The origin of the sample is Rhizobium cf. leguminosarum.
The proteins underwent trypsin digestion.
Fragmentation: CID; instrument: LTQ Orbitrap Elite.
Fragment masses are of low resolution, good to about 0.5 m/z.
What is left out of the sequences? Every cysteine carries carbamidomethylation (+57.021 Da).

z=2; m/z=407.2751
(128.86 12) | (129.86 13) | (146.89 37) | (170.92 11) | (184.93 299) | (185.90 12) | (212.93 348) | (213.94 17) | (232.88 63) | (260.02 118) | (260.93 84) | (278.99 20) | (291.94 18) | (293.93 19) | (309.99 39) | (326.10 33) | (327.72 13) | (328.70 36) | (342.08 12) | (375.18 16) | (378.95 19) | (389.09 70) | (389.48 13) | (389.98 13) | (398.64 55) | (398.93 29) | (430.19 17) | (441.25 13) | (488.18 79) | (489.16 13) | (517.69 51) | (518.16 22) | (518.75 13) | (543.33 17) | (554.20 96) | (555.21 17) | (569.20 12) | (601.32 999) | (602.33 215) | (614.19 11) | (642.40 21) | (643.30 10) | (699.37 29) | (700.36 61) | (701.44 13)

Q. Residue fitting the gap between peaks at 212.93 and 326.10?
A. Gap: 113.17 | Match: leucine or isoleucine (L/I) | Residue mass: 113.08

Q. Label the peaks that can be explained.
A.
ion	m/z
y1 +K	146.89
y2 +L	260.02
y4 +ID	488.18
y5 +L	601.32
y6 +V	700.36
b2 +IV	212.93
b3 +L	326.10
b5 +ID	554.20
a2	184.93
y4 13C	489.16
b5 13C	555.21
y5 13C	602.33
y6 13C	701.44

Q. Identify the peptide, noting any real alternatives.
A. IVLIDLK (near certain, 99%)

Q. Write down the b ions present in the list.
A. b2, b3 and b5.

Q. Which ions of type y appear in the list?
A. y1, y2, y4, y5 and y6.

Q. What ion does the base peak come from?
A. m/z 601.32 is due to y5, that is, the last 5 residues (LIDLK), charge 1+.

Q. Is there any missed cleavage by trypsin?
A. No missed sites.